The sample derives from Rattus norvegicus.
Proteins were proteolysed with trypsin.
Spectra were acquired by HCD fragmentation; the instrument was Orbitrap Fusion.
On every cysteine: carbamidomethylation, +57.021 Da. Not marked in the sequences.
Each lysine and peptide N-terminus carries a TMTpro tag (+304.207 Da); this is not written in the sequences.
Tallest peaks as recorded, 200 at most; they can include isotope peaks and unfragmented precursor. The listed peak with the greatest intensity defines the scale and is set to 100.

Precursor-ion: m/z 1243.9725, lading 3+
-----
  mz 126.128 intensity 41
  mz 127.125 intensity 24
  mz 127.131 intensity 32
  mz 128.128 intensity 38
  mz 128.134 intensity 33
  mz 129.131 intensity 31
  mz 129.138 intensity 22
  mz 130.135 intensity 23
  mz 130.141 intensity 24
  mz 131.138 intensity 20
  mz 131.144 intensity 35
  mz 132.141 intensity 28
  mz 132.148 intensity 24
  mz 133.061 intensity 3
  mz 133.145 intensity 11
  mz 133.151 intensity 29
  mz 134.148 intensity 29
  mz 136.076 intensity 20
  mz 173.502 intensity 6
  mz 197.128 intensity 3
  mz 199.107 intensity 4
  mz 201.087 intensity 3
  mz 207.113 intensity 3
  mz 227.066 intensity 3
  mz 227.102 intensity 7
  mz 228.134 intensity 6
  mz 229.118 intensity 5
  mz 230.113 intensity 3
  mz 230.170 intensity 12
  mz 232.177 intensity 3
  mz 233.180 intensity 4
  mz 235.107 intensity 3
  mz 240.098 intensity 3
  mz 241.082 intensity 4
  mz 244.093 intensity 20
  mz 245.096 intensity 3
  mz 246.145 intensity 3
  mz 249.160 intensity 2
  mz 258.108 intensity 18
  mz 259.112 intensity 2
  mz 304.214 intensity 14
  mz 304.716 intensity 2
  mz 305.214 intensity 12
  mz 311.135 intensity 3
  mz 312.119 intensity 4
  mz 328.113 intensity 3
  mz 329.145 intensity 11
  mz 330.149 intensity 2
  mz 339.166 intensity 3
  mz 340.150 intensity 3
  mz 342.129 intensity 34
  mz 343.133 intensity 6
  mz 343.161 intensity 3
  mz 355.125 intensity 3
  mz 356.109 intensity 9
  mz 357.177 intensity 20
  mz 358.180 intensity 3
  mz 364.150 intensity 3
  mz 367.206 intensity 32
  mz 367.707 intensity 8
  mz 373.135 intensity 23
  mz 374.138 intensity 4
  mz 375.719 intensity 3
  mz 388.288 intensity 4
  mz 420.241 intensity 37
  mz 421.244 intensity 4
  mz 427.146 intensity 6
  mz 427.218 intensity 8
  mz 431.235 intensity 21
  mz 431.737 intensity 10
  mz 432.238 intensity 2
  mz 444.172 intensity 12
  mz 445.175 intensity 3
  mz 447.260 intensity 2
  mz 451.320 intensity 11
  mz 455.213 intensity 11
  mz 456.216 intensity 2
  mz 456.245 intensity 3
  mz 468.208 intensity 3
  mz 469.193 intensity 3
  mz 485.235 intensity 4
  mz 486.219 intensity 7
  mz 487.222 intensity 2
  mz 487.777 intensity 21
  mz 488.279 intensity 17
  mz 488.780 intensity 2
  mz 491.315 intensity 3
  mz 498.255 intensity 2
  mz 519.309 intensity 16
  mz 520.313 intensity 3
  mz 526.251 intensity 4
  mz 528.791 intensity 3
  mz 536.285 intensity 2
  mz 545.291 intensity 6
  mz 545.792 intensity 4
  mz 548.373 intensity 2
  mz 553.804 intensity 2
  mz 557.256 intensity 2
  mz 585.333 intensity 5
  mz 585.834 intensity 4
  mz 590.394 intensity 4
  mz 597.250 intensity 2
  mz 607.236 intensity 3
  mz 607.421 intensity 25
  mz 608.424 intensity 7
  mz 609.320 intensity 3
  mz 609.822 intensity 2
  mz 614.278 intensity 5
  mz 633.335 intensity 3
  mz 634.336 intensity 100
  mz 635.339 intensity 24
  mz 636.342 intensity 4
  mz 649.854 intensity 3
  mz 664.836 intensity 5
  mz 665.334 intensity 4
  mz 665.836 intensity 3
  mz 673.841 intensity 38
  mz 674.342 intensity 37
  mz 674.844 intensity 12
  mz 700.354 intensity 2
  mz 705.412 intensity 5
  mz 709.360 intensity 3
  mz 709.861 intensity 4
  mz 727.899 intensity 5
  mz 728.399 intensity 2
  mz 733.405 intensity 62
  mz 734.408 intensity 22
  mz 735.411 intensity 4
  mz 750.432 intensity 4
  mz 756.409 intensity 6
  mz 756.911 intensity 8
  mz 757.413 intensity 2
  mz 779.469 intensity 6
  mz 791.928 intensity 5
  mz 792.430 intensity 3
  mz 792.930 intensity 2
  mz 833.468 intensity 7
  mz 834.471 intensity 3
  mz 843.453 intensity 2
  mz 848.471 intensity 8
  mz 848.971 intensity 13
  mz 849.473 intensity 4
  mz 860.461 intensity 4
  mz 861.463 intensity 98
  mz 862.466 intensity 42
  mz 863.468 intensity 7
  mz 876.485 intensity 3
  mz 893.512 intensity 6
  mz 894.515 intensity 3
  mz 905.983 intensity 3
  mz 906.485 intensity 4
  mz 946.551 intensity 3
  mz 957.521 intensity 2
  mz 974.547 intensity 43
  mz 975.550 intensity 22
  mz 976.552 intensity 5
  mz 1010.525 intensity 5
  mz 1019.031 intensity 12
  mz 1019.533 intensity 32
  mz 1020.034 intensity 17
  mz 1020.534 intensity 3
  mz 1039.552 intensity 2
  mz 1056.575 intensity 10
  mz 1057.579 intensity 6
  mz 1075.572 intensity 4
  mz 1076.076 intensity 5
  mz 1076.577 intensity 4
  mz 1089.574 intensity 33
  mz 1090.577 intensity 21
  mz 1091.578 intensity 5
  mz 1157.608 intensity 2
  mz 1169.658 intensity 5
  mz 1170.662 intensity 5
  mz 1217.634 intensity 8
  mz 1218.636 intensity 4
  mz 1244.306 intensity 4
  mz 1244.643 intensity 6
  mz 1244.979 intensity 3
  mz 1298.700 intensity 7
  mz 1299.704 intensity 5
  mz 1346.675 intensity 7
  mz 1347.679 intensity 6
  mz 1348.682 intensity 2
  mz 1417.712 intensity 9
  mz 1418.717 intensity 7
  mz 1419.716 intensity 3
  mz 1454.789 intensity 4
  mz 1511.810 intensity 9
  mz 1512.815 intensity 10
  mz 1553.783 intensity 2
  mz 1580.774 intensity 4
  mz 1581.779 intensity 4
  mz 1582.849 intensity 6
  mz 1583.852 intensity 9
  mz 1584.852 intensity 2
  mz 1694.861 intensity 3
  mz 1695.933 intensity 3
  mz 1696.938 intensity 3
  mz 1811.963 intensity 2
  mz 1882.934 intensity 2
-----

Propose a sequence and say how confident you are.
DVDVQIDQEAYLPEDIAGGVEIYNGDRK
Match confidence: almost certain, 99%
Other contenders: none

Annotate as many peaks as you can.
126.128 tag reporter, 127.125 tag reporter, 127.131 tag reporter, 128.128 tag reporter, 128.134 tag reporter, 129.131 tag reporter, 129.138 tag reporter, 130.135 tag reporter, 130.141 tag reporter, 131.138 tag reporter, 131.144 tag reporter, 132.141 tag reporter, 132.148 tag reporter, 133.145 tag reporter, 133.151 tag reporter, 134.148 tag reporter, 136.076 imm(Y), 199.107 PE-28 internal, 201.087 EA internal, 207.113 AY-28 internal, 227.102 PE internal, 228.134 VQ internal, 229.118 ID internal, 230.113 QE-28 internal, 235.107 AY internal, 240.098 QE-18 internal, 244.093 DQ internal, 245.096 DQ internal iso1, 258.108 QE internal, 259.112 QE internal iso1, 304.214 y2^2, 304.716 y2^2 iso1, 305.214 whole tag, 311.135 QEA-18 internal, 329.145 QEA internal, 330.149 QEA internal iso1, 342.129 PED internal, 343.133 PED internal iso1, 343.161 DVQ internal, 355.125 DQE-18 internal, 357.177 QID internal, 358.180 QID internal iso1, 364.150 EAY internal, 373.135 DQE internal, 374.138 DQE internal iso1, 420.241 b1, 421.244 b1 iso1, 444.172 DQEA internal, 445.175 DQEA internal iso1, 447.260 y5^2, 451.320 y1, 455.213 LPED internal, 456.216 LPED internal iso1, 456.245 DVQI internal, 485.235 QIDQ internal, 486.219 IDQE internal, 487.222 IDQE internal iso1, 491.315 a2, 519.309 b2, 520.313 b2 iso1, 526.251 PEDIA internal, 528.791 y6^2, 585.333 y7^2, 585.834 y7^2 iso1, 590.394 y2-17, 607.421 y2, 608.424 y2 iso1, 634.336 b3, 635.339 b3 iso1, 636.342 b3 iso2, 649.854 y8^2, 705.412 a4, 727.899 y10^2, 728.399 y10^2 iso1, 733.405 b4, 734.408 b4 iso1, 735.411 b4 iso2, 756.409 y11^2, 756.911 y11^2 iso1, 757.413 y11^2 iso2, 779.469 y4, 791.928 y12^2, 792.430 y12^2 iso1, 792.930 y12^2 iso2, 833.468 a5, 834.471 a5 iso1, 843.453 b5-18, 848.471 y13^2, 848.971 y13^2 iso1, 849.473 y13^2 iso2, 861.463 b5, 862.466 b5 iso1, 863.468 b5 iso2, 876.485 y5-17, 893.512 y5, 894.515 y5 iso1, 905.983 y14^2, 906.485 y14^2 iso1, 946.551 a6, 957.521 b6-17, 974.547 b6, 975.550 b6 iso1, 976.552 b6 iso2, 1010.525 y16-17^2, 1019.031 y16^2, 1039.552 y6-17, 1056.575 y6, 1057.579 y6 iso1, 1075.572 y17^2, 1076.076 y17^2 iso1, 1076.577 y17^2 iso2, 1089.574 b7, 1090.577 b7 iso1, 1091.578 b7 iso2, 1169.658 y7, 1170.662 y7 iso1, 1217.634 b8, 1218.636 b8 iso1, 1298.700 y8, 1299.704 y8 iso1, 1346.675 b9, 1347.679 b9 iso1, 1348.682 b9 iso2, 1417.712 b10, 1418.717 b10 iso1, 1419.716 b10 iso2, 1454.789 y10, 1511.810 y11, 1512.815 y11 iso1, 1580.774 b11, 1581.779 b11 iso1, 1582.849 y12, 1583.852 y12 iso1, 1584.852 y12 iso2, 1695.933 y13, 1696.938 y13 iso1

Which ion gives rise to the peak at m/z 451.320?
m/z 451.320 = y1; the last residue (K), charge 1+.

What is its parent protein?
ATPase H+ transporting V1 subunit E1 (Atp6v1e1, A0A8I6GFS9), residues 170 to 197.

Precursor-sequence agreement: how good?
The calculated m/z comes out at 1243.9750, for an error of -2.0 ppm.